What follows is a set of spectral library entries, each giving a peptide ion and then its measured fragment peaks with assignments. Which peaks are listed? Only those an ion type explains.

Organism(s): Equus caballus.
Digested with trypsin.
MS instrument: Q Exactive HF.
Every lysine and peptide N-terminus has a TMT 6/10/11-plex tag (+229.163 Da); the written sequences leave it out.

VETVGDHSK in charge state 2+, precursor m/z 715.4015
1. 110.07 14.7 "imm H"
2. 230.17 100.0 "cleaved tag"
3. 301.24 15.1 "a1"
4. 329.24 17.2 "b1"
5. 376.28 36.0 "y1"
6. 458.28 16.7 "b2"
7. 463.31 18.8 "y2"
8. 559.33 16.4 "b3"
9. 600.37 45.0 "y3"
10. 658.40 10.4 "b4"
11. 706.40 9.2 "p-H2O^2"
12. 772.41 11.6 "y5"
13. 830.44 37.4 "b6"
14. 972.53 7.3 "y7"
15. 1054.54 13.1 "b8"
16. 1101.57 8.8 "y8"
ID confidence: 99%